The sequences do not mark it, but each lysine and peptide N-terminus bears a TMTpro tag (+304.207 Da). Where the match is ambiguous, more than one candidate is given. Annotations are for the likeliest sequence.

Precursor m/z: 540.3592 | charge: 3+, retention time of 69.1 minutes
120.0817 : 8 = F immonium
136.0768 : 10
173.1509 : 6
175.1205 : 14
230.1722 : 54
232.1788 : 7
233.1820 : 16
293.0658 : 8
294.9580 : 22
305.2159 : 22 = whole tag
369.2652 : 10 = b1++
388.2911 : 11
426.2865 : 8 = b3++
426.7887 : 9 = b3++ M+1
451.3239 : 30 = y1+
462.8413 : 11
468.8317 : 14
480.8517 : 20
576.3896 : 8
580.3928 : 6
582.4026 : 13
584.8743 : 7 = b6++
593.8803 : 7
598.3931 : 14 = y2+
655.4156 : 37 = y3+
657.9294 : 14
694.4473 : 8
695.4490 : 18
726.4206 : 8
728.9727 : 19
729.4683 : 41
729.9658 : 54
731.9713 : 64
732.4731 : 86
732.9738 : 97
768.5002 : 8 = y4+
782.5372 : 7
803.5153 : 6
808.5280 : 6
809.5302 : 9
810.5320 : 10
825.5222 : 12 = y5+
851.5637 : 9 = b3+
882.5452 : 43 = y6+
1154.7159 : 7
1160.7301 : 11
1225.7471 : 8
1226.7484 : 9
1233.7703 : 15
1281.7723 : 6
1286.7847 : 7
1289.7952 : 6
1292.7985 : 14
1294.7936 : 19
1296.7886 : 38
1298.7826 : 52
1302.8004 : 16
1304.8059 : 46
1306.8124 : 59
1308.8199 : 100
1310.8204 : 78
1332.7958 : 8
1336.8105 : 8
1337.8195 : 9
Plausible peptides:
1. KGGIGFK (confidence 90%)
Modifications: only the fixed ones; Calculated mass: 1618.0388 Da; Cleavages seen: 6 of 6; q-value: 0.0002; Precursor neutral mass: 1618.056 Da; Residues whose order the peaks leave open: none

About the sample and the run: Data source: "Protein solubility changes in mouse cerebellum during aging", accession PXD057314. The specimen is from Mus musculus. The sample: run type: fraction series; material: cerebellum; fraction: 42. Proteins were digested with trypsin. How were the spectra acquired? On Orbitrap Exploris 480, using HCD.